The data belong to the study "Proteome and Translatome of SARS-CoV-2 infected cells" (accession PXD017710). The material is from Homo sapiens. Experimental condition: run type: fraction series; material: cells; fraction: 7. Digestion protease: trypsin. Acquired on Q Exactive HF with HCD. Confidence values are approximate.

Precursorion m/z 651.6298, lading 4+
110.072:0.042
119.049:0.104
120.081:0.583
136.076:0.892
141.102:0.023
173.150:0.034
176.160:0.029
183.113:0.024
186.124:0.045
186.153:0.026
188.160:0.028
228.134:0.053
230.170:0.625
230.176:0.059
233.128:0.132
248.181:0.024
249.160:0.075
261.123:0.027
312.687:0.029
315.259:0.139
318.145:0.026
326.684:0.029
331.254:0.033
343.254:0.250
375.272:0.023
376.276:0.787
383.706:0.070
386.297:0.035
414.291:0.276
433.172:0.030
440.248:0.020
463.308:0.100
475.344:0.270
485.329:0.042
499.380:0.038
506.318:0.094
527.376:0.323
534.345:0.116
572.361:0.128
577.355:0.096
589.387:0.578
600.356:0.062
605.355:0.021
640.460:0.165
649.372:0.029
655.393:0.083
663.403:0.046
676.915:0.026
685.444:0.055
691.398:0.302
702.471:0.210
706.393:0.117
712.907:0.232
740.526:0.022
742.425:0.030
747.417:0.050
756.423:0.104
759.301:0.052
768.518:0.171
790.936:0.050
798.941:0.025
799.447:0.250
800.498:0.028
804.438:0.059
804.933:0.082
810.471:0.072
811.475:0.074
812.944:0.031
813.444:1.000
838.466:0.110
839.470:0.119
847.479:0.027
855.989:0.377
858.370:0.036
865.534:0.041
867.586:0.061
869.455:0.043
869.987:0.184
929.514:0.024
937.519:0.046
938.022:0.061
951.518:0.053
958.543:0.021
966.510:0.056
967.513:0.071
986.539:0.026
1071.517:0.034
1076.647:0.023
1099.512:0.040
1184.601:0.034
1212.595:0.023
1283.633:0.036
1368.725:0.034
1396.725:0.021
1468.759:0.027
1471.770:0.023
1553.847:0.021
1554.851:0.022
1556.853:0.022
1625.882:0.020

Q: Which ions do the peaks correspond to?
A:
813.444 → b13++
136.076 → imm. Y
376.276 → y1
230.170 → whole tag
589.387 → y3
527.376 → b3
414.291 → b2
475.344 → y2
343.254 → b1
712.907 → b11++
702.471 → y4
869.987 → b14++
768.518 → b5
640.460 → b4
315.259 → a1
572.361 → y3-NH3
756.423 → b12++
655.393 → b10++
804.933 → b13-NH3++
867.586 → b6
804.438 → b13-H2O++
685.444 → y4-NH3
951.518 → b15++
228.134 → QV internal
747.417 → b12-H2O++
865.534 → y5
499.380 → a3
386.297 → a2
740.526 → a5
1625.882 → b13

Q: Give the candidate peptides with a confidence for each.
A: {"(tmt)-LAILQVGNRDDSNLYINVK(tmt)": "firm"}

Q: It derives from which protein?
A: C-1-tetrahydrofolate synthase, cytoplasmic (MTHFD1, P11586), residues 38 to 56.

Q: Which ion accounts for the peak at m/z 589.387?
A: m/z 589.387 is due to y3, that is, the last 3 residues (NVK), charge 1+.

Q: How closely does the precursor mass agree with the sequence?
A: By calculation the m/z is 651.6285, which means an error of +2.0 ppm.